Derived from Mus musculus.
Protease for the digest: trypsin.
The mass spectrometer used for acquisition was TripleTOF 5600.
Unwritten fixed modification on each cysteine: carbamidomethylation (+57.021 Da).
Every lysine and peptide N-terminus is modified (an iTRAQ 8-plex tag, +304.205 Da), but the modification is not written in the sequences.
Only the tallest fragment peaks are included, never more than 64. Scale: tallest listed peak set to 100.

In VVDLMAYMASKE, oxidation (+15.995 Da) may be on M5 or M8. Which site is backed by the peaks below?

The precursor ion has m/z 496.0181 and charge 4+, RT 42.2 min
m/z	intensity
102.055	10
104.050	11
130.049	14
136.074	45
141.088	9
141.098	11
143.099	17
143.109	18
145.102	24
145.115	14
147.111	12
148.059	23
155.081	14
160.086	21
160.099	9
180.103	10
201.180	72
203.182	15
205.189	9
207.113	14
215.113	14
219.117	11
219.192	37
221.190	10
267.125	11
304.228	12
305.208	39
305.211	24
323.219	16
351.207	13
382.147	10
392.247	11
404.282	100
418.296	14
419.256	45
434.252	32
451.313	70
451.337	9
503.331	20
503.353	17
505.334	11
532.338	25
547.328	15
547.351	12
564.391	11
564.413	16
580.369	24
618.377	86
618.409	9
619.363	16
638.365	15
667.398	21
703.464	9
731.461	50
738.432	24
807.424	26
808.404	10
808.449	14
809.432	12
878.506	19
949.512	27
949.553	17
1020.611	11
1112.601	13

Modified at M5: VVDLM[Oxidation]AYMASKE. b5 at 878.506 and b7 at 1112.601: consistent with M5, not with M8.

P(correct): 0.90
Runners-up: VVDLMAYM[Oxidation]ASKE, 0.05
Ion assignments (top candidate):
| m/z | ion |
|---|---|
| 148.06 | y1 |
| 580.37 | y2 |
| 667.40 | y3 |
| 738.43 | y4 |
| 404.28 | b1 |
| 503.35 | b2 |
| 618.38 | b3 |
| 731.46 | b4 |
| 878.51 | b5 |
| 1112.60 | b7 |
| 130.05 | y1-18 |
| 703.46 | a4 |
| 382.15 | int. M[Oxidation]AY |
| 102.06 | immonium E |
| 104.05 | immonium M |
| 136.07 | immonium Y |